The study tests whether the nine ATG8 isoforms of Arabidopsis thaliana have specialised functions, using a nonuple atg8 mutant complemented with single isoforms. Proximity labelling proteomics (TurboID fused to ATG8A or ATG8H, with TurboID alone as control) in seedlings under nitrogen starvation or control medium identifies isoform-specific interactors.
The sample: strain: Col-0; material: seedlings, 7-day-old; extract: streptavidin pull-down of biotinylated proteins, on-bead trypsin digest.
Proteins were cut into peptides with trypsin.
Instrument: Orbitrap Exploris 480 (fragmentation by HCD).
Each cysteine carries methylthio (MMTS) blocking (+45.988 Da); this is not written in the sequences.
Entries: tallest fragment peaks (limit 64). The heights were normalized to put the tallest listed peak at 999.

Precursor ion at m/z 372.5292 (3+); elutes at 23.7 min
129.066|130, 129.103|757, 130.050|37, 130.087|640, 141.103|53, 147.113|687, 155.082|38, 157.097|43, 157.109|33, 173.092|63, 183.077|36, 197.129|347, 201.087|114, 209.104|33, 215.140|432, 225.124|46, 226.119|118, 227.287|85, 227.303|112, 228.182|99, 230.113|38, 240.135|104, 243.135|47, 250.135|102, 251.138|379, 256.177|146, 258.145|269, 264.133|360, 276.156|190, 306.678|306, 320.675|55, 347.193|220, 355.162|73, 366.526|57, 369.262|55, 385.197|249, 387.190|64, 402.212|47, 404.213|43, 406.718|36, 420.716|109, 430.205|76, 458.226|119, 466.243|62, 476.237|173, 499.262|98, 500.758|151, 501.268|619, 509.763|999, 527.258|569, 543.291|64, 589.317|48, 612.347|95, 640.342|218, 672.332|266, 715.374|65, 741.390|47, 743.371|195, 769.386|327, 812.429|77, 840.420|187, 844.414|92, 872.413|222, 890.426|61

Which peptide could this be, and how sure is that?
1. PSRGEIEAEK - 99%

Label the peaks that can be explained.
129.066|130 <?>, 129.103|757 <y1-H2O>, 130.050|37 <?>, 130.087|640 <y1-NH3>, 141.103|53 <?>, 147.113|687 <y1>, 155.082|38 <?>, 157.097|43 <a2>, 157.109|33 <?>, 173.092|63 <internal-EA-CO>, 183.077|36 <internal-EA-H2O>, 197.129|347 <?>, 201.087|114 <internal-EA>, 209.104|33 <?>, 215.140|432 <internal-EI-CO>, 225.124|46 <internal-EI-H2O>, 226.119|118 <?>, 227.287|85 <?>, 227.303|112 <?>, 228.182|99 <?>, 230.113|38 <?>, 240.135|104 <?>, 243.135|47 <internal-EI>, 250.135|102 <?>, 251.138|379 <?>, 256.177|146 <?>, 258.145|269 <y2-H2O>, 264.133|360 <b5++>, 276.156|190 <y2>, 306.678|306 <?>, 320.675|55 <b6++>, 347.193|220 <y3>, 355.162|73 <?>, 366.526|57 <precursor-H2O+++>, 369.262|55 <?>, 385.197|249 <b7++>, 387.190|64 <?>, 402.212|47 <?>, 404.213|43 <?>, 406.718|36 <?>, 420.716|109 <b8++>, 430.205|76 <internal-SRGE>, 458.226|119 <y4-H2O>, 466.243|62 <y8++>, 476.237|173 <y4>, 499.262|98 <a5>, 500.758|151 <y9-H2O++>, 501.268|619 <?>, 509.763|999 <y9++>, 527.258|569 <b5>, 543.291|64 <?>, 589.317|48 <y5>, 612.347|95 <a6>, 640.342|218 <b6>, 672.332|266 <?>, 715.374|65 <?>, 741.390|47 <a7>, 743.371|195 <?>, 769.386|327 <b7>, 812.429|77 <a8>, 840.420|187 <b8>, 844.414|92 <?>, 872.413|222 <?>, 890.426|61 <?>

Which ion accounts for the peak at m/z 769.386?
Identity of m/z 769.386: b7 - the first 7 residues (PSRGEIE), charge 1+.

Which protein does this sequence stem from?
non-specific serine/threonine protein kinase (AT9943_LOCUS10631, A0A7G2EMW4), residues 459 to 468 (not unique: other genes encoding it, 2).